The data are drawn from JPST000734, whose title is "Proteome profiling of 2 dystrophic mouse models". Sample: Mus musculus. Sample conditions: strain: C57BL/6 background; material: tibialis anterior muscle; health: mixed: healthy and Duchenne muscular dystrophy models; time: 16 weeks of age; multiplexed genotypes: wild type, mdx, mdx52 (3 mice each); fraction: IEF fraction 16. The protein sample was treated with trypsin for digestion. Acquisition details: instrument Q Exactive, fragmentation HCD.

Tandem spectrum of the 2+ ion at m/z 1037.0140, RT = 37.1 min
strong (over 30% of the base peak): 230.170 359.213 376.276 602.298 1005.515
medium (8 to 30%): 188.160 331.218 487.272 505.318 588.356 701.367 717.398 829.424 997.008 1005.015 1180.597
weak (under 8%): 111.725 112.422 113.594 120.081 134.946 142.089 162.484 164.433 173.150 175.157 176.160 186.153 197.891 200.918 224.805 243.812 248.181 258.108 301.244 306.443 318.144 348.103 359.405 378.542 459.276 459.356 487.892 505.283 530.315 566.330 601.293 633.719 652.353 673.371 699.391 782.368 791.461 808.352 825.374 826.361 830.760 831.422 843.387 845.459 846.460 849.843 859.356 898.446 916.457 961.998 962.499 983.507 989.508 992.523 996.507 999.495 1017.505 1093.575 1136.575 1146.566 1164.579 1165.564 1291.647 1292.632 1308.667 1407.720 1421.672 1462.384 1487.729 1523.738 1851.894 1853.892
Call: [TMT6plex]-EQDVQSTFQEM[Oxidation]EK[TMT6plex] [firm]
Mods: a TMT 6/10/11-plex tag on the N-terminus, oxidation on M11 and a TMT 6/10/11-plex tag on K13
Molecular formula: C82[13C]8H143N19[15N]2O32S
Monoisotopic mass: 2072.0138 Da
Matched intensity: 78%
Protein match: 3-oxoacyl-[acyl-carrier-protein] reductase (Cbr4, Q91VT4)
Location: 60-72
Measured neutral mass: 2072.013 Da
Labelled peaks:
- imm F, 120.081
- whole tag, 230.170
- int(QE), 258.108
- a1, 331.218
- b1, 359.213
- y1, 376.276
- a2, 459.276
- b2, 487.272
- y2, 505.318
- y3-64, 588.356
- b3, 602.298
- y3, 652.353
- a4, 673.371
- b4, 701.367
- y4-64, 717.398
- b5, 829.424
- y5-64, 845.459
- b6-18, 898.446
- b6, 916.457
- a7, 989.508
- y6-64, 992.523
- b7-18, 999.495
- precursor-64^2+, 1005.015
- precursor-64^2+ M+1, 1005.515
- b7, 1017.505
- y7-64, 1093.575
- a8, 1136.575
- b8-18, 1146.566
- b8, 1164.579
- y8-64, 1180.597
- b9, 1292.632
- y9-64, 1308.667
- b10, 1421.672